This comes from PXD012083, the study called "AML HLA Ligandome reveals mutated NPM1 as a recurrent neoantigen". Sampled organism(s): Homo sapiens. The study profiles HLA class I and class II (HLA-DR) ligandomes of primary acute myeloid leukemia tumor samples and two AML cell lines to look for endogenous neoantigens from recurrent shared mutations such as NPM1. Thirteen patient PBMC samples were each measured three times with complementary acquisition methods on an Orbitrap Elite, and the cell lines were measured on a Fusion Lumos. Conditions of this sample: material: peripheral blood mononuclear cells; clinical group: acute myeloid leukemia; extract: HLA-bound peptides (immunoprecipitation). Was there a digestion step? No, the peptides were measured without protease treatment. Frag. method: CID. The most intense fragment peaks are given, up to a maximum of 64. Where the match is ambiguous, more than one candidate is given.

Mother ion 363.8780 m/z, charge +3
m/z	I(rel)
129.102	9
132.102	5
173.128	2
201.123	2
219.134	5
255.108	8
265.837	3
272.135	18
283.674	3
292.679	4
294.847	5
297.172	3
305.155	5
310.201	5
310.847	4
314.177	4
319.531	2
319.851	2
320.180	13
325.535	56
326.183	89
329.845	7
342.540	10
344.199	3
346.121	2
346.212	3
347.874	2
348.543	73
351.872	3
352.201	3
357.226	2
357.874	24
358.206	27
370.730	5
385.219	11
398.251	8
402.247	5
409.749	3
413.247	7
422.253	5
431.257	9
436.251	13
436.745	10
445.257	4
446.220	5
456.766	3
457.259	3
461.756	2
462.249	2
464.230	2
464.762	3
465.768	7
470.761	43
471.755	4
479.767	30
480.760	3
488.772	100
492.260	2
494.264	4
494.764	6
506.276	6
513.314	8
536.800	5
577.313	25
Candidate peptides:
1. DRIKARMSL 99%
Molecular formula: C45H84N16O13S; Calculated monoisotopic mass: 1088.6124 Da; Intensity explained: 40%; Backbone bonds with an ion: 8 of 8; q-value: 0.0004; Protein: Transcription elongation factor SPT5 (SUPT5H, O00267); Taxon: Homo sapiens; Neutral mass: 1088.612 Da; Order not shown by the fragments: none
Peaks accounted for: {"y1": 132.102, "y2-H2O": 201.123, "y2": 219.134, "b2-NH3": 255.108, "b2": 272.135, "b5-H2O 2+": 283.674, "b5 2+": 292.679, "y8 3+": 325.535, "y6-H2O 2+": 344.199, "a3": 357.226, "parent-H2O 3+": 357.874, "parent-NH3 3+": 358.206, "b6 2+": 370.730, "b3": 385.219, "y7 2+": 409.749, "b7 2+": 436.251, "internal-ARMS": 446.220, "b8-H2O 2+": 470.761, "b8 2+": 479.767, "y4": 506.276, "b4": 513.314, "y5": 577.313}